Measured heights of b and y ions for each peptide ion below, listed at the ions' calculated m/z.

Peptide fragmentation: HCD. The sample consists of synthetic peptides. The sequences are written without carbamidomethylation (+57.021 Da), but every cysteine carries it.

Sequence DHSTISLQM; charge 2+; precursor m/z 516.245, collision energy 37
<pre>
mz 150.06; I 73; annotation y_1
mz 253.09; I 100; annotation b_2
mz 278.12; I 9; annotation y_2
mz 321.15; I 9; annotation b_6^2+
mz 340.13; I 39; annotation b_3
mz 441.17; I 46; annotation b_4
mz 554.26; I 30; annotation b_5
mz 641.29; I 51; annotation b_6
mz 754.37; I 7; annotation b_7
</pre>

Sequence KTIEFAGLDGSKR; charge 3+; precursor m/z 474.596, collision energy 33
<pre>
mz 175.12; I 27; annotation y_1
mz 195.63; I 2; annotation y_3^2+
mz 224.14; I 29; annotation y_4^2+
mz 230.15; I 5; annotation b_2
mz 281.65; I 18; annotation y_5^2+
mz 303.21; I 5; annotation y_2
mz 338.19; I 11; annotation y_6^2+
mz 343.23; I 2; annotation b_3
mz 345.69; I 4; annotation b_6^2+
mz 366.70; I 19; annotation y_7^2+
mz 390.25; I 6; annotation y_3
mz 402.22; I 12; annotation y_8^2+
mz 447.27; I 68; annotation y_4
mz 472.28; I 14; annotation b_4
mz 475.76; I 13; annotation y_9^2+
mz 488.26; I 1; annotation b_9^2+
mz 540.28; I 13; annotation y_10^2+
mz 562.29; I 100; annotation y_5
mz 596.82; I 10; annotation y_11^2+
mz 619.34; I 22; annotation b_5
mz 647.34; I 9; annotation y_12^2+
mz 675.38; I 13; annotation y_6
mz 690.38; I 4; annotation b_6
mz 732.40; I 48; annotation y_7
mz 747.40; I 26; annotation b_7
mz 803.44; I 23; annotation y_8
mz 860.49; I 2; annotation b_8
mz 950.51; I 14; annotation y_9
mz 975.51; I 1; annotation b_9
mz 1079.55; I 11; annotation y_10
</pre>

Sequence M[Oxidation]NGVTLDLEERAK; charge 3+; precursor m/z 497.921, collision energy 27
<pre>
mz 147.11; I 9; annotation y_1
mz 187.63; I 2; annotation y_3^2+
mz 252.15; I 1; annotation y_4^2+
mz 262.09; I 22; annotation b_2
mz 316.67; I 2; annotation y_5^2+
mz 319.11; I 3; annotation b_3
mz 373.21; I 40; annotation y_6^2+
mz 374.25; I 3; annotation y_3
mz 418.18; I 6; annotation b_4
mz 430.73; I 27; annotation y_7^2+
mz 487.27; I 39; annotation y_8^2+
mz 503.29; I 18; annotation y_4
mz 537.79; I 100; annotation y_9^2+
mz 587.33; I 20; annotation y_10^2+
mz 615.84; I 74; annotation y_11^2+
mz 632.34; I 33; annotation y_5
mz 672.86; I 33; annotation y_12^2+
mz 745.42; I 19; annotation y_6
mz 747.33; I 9; annotation b_7
mz 860.45; I 28; annotation y_7
mz 973.53; I 7; annotation y_8
mz 1074.58; I 7; annotation y_9
</pre>

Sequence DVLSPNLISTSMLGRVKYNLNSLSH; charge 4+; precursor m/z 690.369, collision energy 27
<pre>
mz 156.08; I 100; annotation y_1
mz 215.10; I 61; annotation b_2
mz 243.11; I 14; annotation y_2
mz 328.19; I 23; annotation b_3
mz 415.22; I 19; annotation b_4
mz 557.27; I 5; annotation y_5
mz 636.33; I 16; annotation y_17^3+
mz 674.03; I 8; annotation y_18^3+
mz 711.72; I 7; annotation y_19^3+
mz 782.09; I 89; annotation y_21^3+
mz 811.10; I 41; annotation y_22^3+
mz 859.95; I 11; annotation y_15^2+
mz 910.48; I 20; annotation y_16^2+
mz 953.99; I 60; annotation y_17^2+
mz 1010.54; I 34; annotation y_18^2+
mz 1067.08; I 11; annotation y_19^2+
mz 1124.10; I 8; annotation y_20^2+
mz 1172.63; I 7; annotation y_21^2+
</pre>

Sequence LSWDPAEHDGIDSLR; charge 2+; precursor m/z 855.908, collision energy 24
<pre>
mz 175.12; I 7; annotation y_1
mz 201.12; I 4; annotation b_2
mz 375.24; I 16; annotation y_3
mz 387.20; I 2; annotation b_3
mz 490.26; I 3; annotation y_4
mz 502.23; I 20; annotation b_4
mz 556.77; I 2; annotation y_10^2+
mz 605.30; I 100; annotation y_11^2+
mz 660.37; I 12; annotation y_6
mz 662.81; I 15; annotation y_12^2+
mz 670.32; I 3; annotation b_6
mz 755.85; I 24; annotation y_13^2+
mz 775.39; I 10; annotation y_7
mz 799.36; I 26; annotation b_7
mz 799.37; I 26; annotation y_14^2+
mz 912.45; I 17; annotation y_8
mz 1041.50; I 5; annotation y_9
mz 1051.45; I 7; annotation b_9
mz 1112.53; I 4; annotation y_10
mz 1209.59; I 38; annotation y_11
mz 1221.55; I 2; annotation b_11
mz 1324.61; I 5; annotation y_12
mz 1336.58; I 7; annotation b_12
</pre>

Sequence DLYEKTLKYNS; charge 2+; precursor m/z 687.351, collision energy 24
<pre>
mz 106.05; I 2; annotation y_1
mz 220.09; I 35; annotation y_2
mz 229.12; I 50; annotation b_2
mz 383.16; I 30; annotation y_3
mz 392.18; I 35; annotation b_3
mz 427.24; I 3; annotation y_7^2+
mz 491.76; I 7; annotation y_8^2+
mz 496.28; I 2; annotation b_8^2+
mz 511.25; I 31; annotation y_4
mz 521.22; I 28; annotation b_4
mz 573.30; I 100; annotation y_9^2+
mz 577.81; I 24; annotation b_9^2+
mz 624.34; I 16; annotation y_5
mz 629.84; I 51; annotation y_10^2+
mz 634.83; I 61; annotation b_10^2+
mz 649.32; I 12; annotation b_5
mz 725.38; I 46; annotation y_6
mz 750.37; I 18; annotation b_6
mz 853.48; I 37; annotation y_7
mz 863.45; I 25; annotation b_7
mz 982.52; I 27; annotation y_8
mz 991.55; I 20; annotation b_8
mz 1145.58; I 18; annotation y_9
mz 1154.61; I 18; annotation b_9
</pre>

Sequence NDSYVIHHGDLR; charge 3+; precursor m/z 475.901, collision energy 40
<pre>
mz 175.12; I 24; annotation y_1
mz 230.08; I 12; annotation b_2
mz 288.20; I 100; annotation y_2
mz 299.16; I 19; annotation y_5^2+
mz 317.11; I 2; annotation b_3
mz 367.69; I 30; annotation y_6^2+
mz 403.23; I 2; annotation y_3
mz 424.23; I 10; annotation y_7^2+
mz 460.25; I 22; annotation y_4
mz 473.76; I 7; annotation y_8^2+
mz 555.30; I 4; annotation y_9^2+
mz 597.31; I 47; annotation y_5
mz 598.81; I 1; annotation y_10^2+
mz 656.33; I 1; annotation y_11^2+
mz 734.37; I 24; annotation y_6
mz 847.45; I 10; annotation y_7
mz 946.52; I 3; annotation y_8
</pre>

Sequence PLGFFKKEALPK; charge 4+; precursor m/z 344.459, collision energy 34
<pre>
mz 122.59; I 6; annotation y_2^2+
mz 147.11; I 45; annotation y_1
mz 211.14; I 19; annotation b_2
mz 244.17; I 100; annotation y_2
mz 268.17; I 27; annotation b_3
mz 340.20; I 1; annotation b_9^3+
mz 357.25; I 5; annotation y_3
mz 407.26; I 3; annotation y_7^2+
mz 409.75; I 2; annotation b_7^2+
mz 410.24; I 2; annotation b_11^3+
mz 415.23; I 10; annotation b_4
mz 428.29; I 3; annotation y_4
mz 474.27; I 2; annotation b_8^2+
mz 480.80; I 4; annotation y_8^2+
mz 509.79; I 3; annotation b_9^2+
mz 554.33; I 2; annotation y_9^2+
mz 557.33; I 4; annotation y_5
mz 562.30; I 2; annotation b_5
mz 582.84; I 4; annotation y_10^2+
mz 685.42; I 9; annotation y_6
mz 813.52; I 3; annotation y_7
mz 960.59; I 1; annotation y_8
</pre>